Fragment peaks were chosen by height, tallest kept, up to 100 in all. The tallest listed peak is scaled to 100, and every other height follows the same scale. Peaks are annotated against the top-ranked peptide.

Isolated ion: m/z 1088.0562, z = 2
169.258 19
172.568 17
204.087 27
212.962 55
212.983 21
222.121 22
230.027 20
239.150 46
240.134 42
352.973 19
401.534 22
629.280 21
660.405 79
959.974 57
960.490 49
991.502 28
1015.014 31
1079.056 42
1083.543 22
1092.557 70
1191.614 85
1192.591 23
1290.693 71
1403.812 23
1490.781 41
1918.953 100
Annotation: 239.150 [b2-H2O] | 240.134 [b2-NH3] | 629.280 [int(PESDSL)] | 660.405 [y6] | 959.974 [y18^2] | 991.502 [y9] | 1015.014 [y19-H2O^2] | 1079.056 [p-H2O^2] | 1092.557 [y10] | 1191.614 [y11] | 1290.693 [y12] | 1490.781 [y14] | 1918.953 [y18]
ID: KQPESDSLVVTSEDGITTIR
Confidence: highly likely
Other possibilities: none
PTMs: none
Chemical formula: C91H155N25O36
Monoisotopic mass: 2174.1067 Da
Mass error: -4.0 ppm
Matched intensity: 68%
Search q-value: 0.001
Protein: Enoyl-CoA delta isomerase 2 (ECI2, A0AAA9TZC7)
Taxon: Bos taurus
Measured neutral mass: 2174.098 Da
Order taken from the database: K1-Q2, P3-D6, S7-L8, S12-D14, G15-R20

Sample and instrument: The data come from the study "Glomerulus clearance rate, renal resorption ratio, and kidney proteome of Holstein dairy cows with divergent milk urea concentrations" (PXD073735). Sampled organism(s): Bos taurus. Experimental condition: strain: German Holstein; material: kidney cortex and medulla; medium: total mixed ration, 15% crude protein. The digest was prepared with trypsin. MS instrument: Q Exactive HF.